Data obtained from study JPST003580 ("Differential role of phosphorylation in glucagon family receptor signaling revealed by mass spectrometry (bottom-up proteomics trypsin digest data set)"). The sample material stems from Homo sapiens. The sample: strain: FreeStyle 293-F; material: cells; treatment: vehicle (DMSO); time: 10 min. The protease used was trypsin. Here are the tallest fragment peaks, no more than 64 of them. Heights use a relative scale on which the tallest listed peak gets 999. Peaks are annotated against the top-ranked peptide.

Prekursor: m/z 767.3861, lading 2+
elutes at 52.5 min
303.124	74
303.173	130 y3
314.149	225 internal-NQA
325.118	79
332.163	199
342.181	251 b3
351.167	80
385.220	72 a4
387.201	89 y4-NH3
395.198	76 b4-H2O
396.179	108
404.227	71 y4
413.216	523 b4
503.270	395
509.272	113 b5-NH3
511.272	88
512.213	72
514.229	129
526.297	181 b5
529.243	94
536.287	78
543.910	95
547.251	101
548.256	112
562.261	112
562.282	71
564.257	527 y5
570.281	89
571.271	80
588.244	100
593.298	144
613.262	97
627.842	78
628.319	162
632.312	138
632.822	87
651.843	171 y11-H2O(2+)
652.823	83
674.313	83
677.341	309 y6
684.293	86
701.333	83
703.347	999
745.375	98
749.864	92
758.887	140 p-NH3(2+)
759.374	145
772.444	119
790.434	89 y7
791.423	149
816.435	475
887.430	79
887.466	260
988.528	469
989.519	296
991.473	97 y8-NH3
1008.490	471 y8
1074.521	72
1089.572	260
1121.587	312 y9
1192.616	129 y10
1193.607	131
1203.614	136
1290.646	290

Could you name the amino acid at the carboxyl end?
Residue: arginine (R).

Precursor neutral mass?
(m/z − 1.00728) × 2 = 1532.758 Da.

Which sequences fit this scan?
VNQAIW(+31.99)LLC(+57.02)TGAR
Match probability: 0.90

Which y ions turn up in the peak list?
y3, y4, y5, y6, y7, y8, y9 and y10.

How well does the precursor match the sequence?
Theoretical m/z = 767.3957, thus error = -12.6 ppm.